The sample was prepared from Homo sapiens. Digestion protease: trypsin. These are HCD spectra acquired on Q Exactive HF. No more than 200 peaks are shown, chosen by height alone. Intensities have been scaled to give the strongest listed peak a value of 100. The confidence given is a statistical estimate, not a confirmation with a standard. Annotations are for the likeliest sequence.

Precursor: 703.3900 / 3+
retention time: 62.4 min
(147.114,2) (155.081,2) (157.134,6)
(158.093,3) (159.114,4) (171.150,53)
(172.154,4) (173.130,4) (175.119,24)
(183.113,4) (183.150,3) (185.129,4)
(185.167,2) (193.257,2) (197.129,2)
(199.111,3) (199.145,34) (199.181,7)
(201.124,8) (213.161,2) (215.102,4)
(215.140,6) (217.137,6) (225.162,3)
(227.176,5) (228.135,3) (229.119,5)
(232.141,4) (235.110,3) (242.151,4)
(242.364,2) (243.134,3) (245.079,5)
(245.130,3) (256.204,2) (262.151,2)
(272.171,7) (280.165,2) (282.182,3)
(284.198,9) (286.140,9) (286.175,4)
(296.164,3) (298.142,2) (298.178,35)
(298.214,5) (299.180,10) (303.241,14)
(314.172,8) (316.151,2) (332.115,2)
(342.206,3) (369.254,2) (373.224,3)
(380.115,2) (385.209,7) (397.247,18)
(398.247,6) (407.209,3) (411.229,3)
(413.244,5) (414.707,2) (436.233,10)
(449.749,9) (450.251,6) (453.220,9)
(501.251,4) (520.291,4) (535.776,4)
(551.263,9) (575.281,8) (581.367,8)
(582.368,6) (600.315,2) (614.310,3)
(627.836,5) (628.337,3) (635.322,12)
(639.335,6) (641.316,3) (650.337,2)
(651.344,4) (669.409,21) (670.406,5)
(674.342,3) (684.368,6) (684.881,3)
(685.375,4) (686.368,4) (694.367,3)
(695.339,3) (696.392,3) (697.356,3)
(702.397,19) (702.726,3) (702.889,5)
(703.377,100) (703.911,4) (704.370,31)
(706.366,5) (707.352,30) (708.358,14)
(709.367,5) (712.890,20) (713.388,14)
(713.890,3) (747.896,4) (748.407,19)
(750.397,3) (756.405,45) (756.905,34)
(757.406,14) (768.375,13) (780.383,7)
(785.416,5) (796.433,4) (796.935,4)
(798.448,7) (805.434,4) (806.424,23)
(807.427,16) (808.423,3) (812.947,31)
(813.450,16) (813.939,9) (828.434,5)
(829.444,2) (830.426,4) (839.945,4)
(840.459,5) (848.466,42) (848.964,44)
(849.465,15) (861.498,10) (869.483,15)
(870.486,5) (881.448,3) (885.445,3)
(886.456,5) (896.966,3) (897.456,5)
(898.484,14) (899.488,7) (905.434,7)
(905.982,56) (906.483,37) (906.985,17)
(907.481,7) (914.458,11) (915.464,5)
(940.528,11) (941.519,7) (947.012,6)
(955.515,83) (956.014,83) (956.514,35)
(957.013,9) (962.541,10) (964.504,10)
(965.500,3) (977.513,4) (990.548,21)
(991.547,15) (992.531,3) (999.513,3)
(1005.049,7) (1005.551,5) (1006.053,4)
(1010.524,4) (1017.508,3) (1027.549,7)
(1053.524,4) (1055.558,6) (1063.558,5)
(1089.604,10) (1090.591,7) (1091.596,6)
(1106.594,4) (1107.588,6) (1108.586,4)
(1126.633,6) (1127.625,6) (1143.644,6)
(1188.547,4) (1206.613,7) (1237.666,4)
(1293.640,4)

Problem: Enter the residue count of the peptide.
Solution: It has 19 residues.

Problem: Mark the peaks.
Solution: 175.119 -> y1 +R, 501.251 -> y3 +YY, 785.416 -> y6 +AGR, 449.749 -> y7++ +L, 535.776 -> y9++ +GD, 627.836 -> y10++ +K(prop), 712.890 -> y12++ +GL, 756.405 -> y13++ +S, 812.947 -> y14++ +L, 848.466 -> y15++ +A, 905.982 -> y16++ +D, 955.515 -> y17++ +V, 1005.049 -> y18++ +V, 199.145 -> b2 +VV, 298.214 -> b3 +V, 413.244 -> b4 +D, 158.093 -> y1-NH3, 639.335 -> y4-H2O, 768.375 -> y6-NH3, 1053.524 -> y9-NH3, 747.896 -> y13-NH3++, 839.945 -> y15-NH3++, 896.966 -> y16-H2O++, 171.150 -> a2, 157.134 -> AL-CO internal, 173.130 -> LS-CO internal, 183.113 -> LS-H2O internal, 185.129 -> AL internal, 201.124 -> LS internal, 215.102 -> VD internal, 229.119 -> DL internal, 242.151 -> K(prop)G internal, 286.140 -> VDA internal, 314.172 -> VVD internal, 385.209 -> VVDA internal, 172.154 -> a2 isotope, 450.251 -> y7++ isotope, 628.337 -> y10++ isotope, 713.388 -> y12++ isotope, 713.890 -> y12++ 2nd isotope, 756.905 -> y13++ isotope, 757.406 -> y13++ 2nd isotope, 813.450 -> y14++ isotope, 848.964 -> y15++ isotope, 849.465 -> y15++ 2nd isotope, 906.483 -> y16++ isotope, 906.985 -> y16++ 2nd isotope, 907.481 -> y16++ 3rd isotope, 956.014 -> y17++ isotope, 956.514 -> y17++ 2nd isotope, 957.013 -> y17++ 3rd isotope, 1005.551 -> y18++ isotope, 1006.053 -> y18++ 2nd isotope

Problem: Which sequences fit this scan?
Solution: VVVDALSGLK(prop)GDLAGRYYR - good

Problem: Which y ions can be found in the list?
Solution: y1, y3, y6, y7, y9, y10, y12, y13, y14, y15, y16, y17 and y18.

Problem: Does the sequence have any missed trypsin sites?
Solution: The enzyme failed to cut after R16, giving a count of 1.

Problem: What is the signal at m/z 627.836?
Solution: The signal at m/z 627.836 is annotated y10++: the last 10 residues (KGDLAGRYYR), charge 2+.